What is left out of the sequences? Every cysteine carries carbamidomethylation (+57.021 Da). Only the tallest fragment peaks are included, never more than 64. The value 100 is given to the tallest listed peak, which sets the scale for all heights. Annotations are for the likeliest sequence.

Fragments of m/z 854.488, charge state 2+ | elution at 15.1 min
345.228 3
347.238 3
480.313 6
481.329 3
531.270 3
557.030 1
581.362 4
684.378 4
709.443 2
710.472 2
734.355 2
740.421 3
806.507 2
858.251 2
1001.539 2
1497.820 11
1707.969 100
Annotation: 345.228 = y(3) +AVR | 1497.820 = y(14) | 480.313 = b(5) | 581.362 = b(6) +T | 806.507 = b(8) +KP | 740.421 = y(14)-H2O^2+ | 1707.969 = prec
Leading candidate: PIIGVTKPSQVQDAVR
Confidence: 90%
PTMs: none
Molecular formula: C75H130N22O23
Matched intensity: 85%
Bonds covered: 5 of 15
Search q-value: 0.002
Measured neutral mass: 1706.961 Da
Peptide ends: one end was not made by the enzyme

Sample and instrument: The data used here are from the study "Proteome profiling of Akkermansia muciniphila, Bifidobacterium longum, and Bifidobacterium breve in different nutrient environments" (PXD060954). The material is from Akkermansia muciniphila ATCC BAA-835. Recorded for this sample: strain: ATCC BAA-835; treatment: monoculture; medium: BHI base medium; material: cell pellet; time: 24 h. Digestion protease: trypsin. MS instrument: timsTOF Pro.